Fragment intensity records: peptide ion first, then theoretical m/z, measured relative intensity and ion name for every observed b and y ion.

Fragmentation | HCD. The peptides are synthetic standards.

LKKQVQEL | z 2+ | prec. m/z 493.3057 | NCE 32
132.102;47 = y1
242.186;27 = b2
261.145;10 = y2
363.237;16 = b6 2+
370.281;9 = b3
389.203;12 = y3
427.758;44 = b7 2+
436.764;71 = y7 2+
498.340;22 = b4
597.408;39 = b5
725.467;36 = b6
744.425;100 = y6
854.509;18 = b7
872.520;40 = y7

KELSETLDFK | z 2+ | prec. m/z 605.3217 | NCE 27
147.113;19 = y1
258.145;6 = b2
294.181;100 = y2
371.229;12 = b3
409.208;6 = y3
587.304;6 = b5
623.340;6 = y5
839.415;25 = y7
916.462;62 = b8
952.499;44 = y8
1063.531;12 = b9
1081.541;38 = y9

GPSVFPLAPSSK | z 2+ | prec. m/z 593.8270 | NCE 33
147.113;1 = y1
155.081;17 = b2
234.145;4 = y2
242.114;25 = b3
321.177;3 = y3
341.182;8 = b4
350.205;9 = y7 2+
418.230;66 = y4
423.740;4 = y8 2+
488.250;3 = b5
489.267;19 = y5
565.316;2 = y11 2+
602.351;7 = y6
699.404;100 = y7
846.472;60 = y8
945.540;7 = y9
1032.572;11 = y10

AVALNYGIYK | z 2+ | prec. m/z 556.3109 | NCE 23
147.113;4 = y1
171.113;77 = b2
242.150;39 = b3
310.176;11 = y2
355.234;6 = b4
423.260;2 = y3
435.740;3 = y7 2+
469.277;2 = b5
471.258;19 = y8 2+
480.282;8 = y4
520.792;7 = y9 2+
632.340;2 = b6
643.345;10 = y5
757.388;38 = y6
870.472;28 = y7
941.509;100 = y8